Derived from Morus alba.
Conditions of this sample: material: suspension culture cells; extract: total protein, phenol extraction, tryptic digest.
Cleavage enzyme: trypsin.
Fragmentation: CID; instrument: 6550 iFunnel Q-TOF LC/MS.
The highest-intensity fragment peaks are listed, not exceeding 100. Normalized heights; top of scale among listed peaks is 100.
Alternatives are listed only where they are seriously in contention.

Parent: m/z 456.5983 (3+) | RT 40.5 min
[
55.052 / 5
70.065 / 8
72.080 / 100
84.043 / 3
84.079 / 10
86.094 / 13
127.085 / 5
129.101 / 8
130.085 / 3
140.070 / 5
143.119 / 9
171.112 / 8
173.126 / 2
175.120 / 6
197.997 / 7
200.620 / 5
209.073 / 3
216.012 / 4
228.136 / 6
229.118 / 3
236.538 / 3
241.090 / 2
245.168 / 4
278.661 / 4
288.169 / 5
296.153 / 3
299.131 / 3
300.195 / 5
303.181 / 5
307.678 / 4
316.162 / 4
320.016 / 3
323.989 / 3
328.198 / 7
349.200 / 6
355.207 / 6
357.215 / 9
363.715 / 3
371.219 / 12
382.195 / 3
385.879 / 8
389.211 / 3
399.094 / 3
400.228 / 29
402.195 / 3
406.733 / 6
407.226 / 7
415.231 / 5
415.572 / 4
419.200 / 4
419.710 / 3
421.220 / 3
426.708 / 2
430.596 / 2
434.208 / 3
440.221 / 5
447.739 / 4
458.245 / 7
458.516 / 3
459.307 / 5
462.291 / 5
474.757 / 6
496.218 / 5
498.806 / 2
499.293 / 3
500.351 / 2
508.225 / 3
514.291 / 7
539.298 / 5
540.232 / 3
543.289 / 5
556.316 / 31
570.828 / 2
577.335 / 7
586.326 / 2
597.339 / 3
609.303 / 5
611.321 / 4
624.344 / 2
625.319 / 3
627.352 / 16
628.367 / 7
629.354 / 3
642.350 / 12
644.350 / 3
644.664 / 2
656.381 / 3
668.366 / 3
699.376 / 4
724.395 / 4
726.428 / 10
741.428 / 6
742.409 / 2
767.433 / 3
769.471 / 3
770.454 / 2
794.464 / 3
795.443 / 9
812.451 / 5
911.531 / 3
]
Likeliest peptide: LNSGK[Carbamyl]VVAVGPGAR (0.70); none of these (0.30)
Fragment ions:
imm V: 72.080
y6: 556.316
y4: 400.228
y7: 627.352
imm L/I: 86.094
b6: 642.350
b7^2: 371.219
y8: 726.428
b8-NH3: 795.443
VA-CO internal: 143.119
imm P: 70.065
VA internal: 171.112
GK[Carbamyl]V internal: 328.198
y8-NH3^2: 355.207
b8^2: 406.733
b2: 228.136
y1: 175.120
b7: 741.428
b8: 812.451
y4^2: 200.620
b5: 543.289
y3: 303.181
y6-NH3: 539.298
y5-NH3: 440.221
SGK[Carbamyl]V internal: 415.231
b7-NH3: 724.395
SGK[Carbamyl] internal: 316.162
y6^2: 278.661
b6-NH3: 625.319
b8-H2O: 794.464
y8^2: 363.715
b9: 911.531
b13^2: 597.339
y10^2: 498.806
y12^2: 570.828
b6-H2O: 624.344